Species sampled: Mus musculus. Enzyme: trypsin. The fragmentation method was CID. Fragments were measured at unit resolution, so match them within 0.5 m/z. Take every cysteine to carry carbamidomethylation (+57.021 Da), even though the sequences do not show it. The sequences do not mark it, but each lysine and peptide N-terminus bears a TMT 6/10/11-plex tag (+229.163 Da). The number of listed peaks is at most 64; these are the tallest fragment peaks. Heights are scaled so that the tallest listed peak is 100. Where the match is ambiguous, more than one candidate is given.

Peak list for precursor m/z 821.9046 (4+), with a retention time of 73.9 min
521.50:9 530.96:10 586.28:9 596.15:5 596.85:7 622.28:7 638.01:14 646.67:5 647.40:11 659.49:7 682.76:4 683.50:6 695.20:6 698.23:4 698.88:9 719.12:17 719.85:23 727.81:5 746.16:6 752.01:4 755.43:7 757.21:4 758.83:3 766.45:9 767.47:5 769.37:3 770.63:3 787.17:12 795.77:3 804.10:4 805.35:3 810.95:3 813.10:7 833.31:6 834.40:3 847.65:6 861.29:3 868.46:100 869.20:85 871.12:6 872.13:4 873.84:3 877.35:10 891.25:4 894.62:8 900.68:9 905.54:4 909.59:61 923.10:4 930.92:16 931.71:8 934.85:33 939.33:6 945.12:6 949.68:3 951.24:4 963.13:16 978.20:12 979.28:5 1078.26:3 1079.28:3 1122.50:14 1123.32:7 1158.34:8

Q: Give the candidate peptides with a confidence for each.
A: {"LTVQAECPMHLEDFPMDAHSCPLK": "almost certain, 99%"}

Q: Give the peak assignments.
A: 868.46 is b13-H2O 2+, 719.85 is y16 3+, 1122.50 is b17 2+, 877.35 is b13 2+, 521.50 is y7 2+, 698.88 is b10 2+, 766.45 is y11 2+, 900.68 is b21 3+, 586.28 is y3, 945.12 is y14 2+

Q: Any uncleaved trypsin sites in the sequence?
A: No, none.